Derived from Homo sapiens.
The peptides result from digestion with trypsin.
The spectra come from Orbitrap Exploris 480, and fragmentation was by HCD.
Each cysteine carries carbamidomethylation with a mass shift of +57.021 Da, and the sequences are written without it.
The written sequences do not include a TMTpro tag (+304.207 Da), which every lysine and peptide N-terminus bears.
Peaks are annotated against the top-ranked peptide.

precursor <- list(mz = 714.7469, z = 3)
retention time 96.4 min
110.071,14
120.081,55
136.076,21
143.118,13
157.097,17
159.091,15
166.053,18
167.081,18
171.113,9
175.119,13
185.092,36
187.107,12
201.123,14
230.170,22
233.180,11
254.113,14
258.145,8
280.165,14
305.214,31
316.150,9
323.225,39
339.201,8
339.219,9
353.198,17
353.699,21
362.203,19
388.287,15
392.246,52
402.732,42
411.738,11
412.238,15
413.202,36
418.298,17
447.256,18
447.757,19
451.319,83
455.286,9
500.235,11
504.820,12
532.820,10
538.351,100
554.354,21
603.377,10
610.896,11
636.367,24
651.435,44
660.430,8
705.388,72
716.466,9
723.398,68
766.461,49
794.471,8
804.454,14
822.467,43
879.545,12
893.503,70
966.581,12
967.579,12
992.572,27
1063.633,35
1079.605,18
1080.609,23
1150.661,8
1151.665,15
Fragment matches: [(451.319, "y1+"), (538.351, "y2+"), (651.435, "y3+"), (766.461, "y4+"), (879.545, "y5+"), (966.581, "y6+"), (1063.633, "y7+"), (1150.661, "y8+"), (392.246, "b1+"), (636.367, "b3+"), (723.398, "b4+"), (822.467, "b5+"), (893.503, "b6+"), (992.572, "b7+"), (1079.605, "b8+"), (705.388, "b4-H2O+"), (804.454, "b5-H2O+"), (794.471, "a5+"), (143.118, "VA-CO internal"), (157.097, "SP-CO internal"), (167.081, "SP-H2O internal"), (171.113, "VA internal"), (185.092, "SP internal"), (187.107, "SV internal"), (201.123, "SL internal"), (258.145, "SVA internal"), (316.150, "SLD internal"), (413.202, "PSLD internal"), (120.081, "Imm-F"), (305.214, "whole tag"), (967.579, "y6+ 13C"), (1080.609, "b8+ 13C")]
Putative peptide: SPFSVAVSPSLDLSK (confidence 99%)
PTMs: only the fixed ones | Theoretical neutral mass: 2141.2229 Da | Precursor mass error: -1.9 ppm | Intensity explained: 67% | Backbone bonds with an ion: 13 of 14 | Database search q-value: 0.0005 | From protein: Filamin-A (FLNA, P21333) | Position in protein: 959-973 | Precursor neutral mass: 2141.219 Da